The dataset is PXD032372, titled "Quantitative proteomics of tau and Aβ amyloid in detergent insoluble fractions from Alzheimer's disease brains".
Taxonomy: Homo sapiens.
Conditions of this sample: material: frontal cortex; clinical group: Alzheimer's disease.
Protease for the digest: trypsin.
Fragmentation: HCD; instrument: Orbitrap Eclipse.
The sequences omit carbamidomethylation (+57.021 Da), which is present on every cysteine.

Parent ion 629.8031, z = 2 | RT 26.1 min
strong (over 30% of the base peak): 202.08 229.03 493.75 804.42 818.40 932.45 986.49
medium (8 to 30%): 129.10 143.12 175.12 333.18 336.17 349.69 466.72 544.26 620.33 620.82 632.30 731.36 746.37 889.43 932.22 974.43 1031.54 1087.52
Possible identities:
1. NSAPASVSPDGTR: almost certain, 99%
Theoretical neutral mass: 1257.5949 Da
Intensity explained: 48%
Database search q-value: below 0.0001
From protein: Dedicator of cytokinesis protein 4 (DOCK4, Q8N1I0)
Peak annotations:
175.12 → y1+
202.08 → b2+
333.18 → y3+
493.75 → y10++
632.30 → y6+
731.36 → y7+
818.40 → y8+
889.43 → y9+
986.49 → y10+